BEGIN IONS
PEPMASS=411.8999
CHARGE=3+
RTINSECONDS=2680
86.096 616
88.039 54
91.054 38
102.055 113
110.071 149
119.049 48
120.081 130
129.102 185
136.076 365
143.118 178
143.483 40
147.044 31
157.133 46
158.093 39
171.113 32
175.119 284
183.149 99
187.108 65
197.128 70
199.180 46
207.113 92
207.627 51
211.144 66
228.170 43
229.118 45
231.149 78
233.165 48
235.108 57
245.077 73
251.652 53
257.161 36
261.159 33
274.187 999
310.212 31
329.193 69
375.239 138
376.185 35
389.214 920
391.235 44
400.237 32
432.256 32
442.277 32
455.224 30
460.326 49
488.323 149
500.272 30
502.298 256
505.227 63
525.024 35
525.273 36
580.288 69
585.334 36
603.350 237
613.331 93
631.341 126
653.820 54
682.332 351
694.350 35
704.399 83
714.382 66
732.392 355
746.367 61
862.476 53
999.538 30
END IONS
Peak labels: 175.119 y1+ | 274.187 y2+ | 389.214 y3+ | 502.298 y4+ | 251.652 y4++ | 631.341 y5+ | 746.367 y6+ | 228.170 b2+ | 375.239 b3+ | 488.323 b4+ | 603.350 b5+ | 732.392 b6+ | 158.093 y1-NH3+ | 257.161 y2-NH3+ | 613.331 y5-H2O+ | 211.144 b2-NH3+ | 585.334 b5-H2O+ | 714.382 b6-H2O+ | 460.326 a4+ | 704.399 a6+ | 229.118 int(LD) | 233.165 int(FL-CO) | 245.077 int(DE) | 261.159 int(FL) | 376.185 int(FLD) | 505.227 int(FLDE) | 86.096 Imm-L/I | 88.039 Imm-D | 102.055 Imm-E | 120.081 Imm-F
Candidates, best first: {"KVFLDEIDVR": "99%"}
PTMs: none | Theoretical neutral mass: 1232.6765 Da | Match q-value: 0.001 | From protein: Condensin complex subunit capg-1 (capg-1, G5EFJ4) | Location: 130-139 | Taxon: Caenorhabditis elegans | Neutral mass: 1232.678 Da | Specificity: one end was not made by the enzyme | Order not shown by the fragments: K1-V2

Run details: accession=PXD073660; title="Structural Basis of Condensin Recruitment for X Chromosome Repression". The sample under study is from Caenorhabditis elegans. Sample conditions: treatment: BS3 cross-linking; dose: 0.5 mM BS3; extract: in-gel trypsin digest of cross-linked bands. Proteins were cut into peptides with trypsin. Measurements were performed with Orbitrap Ascend as the instrument.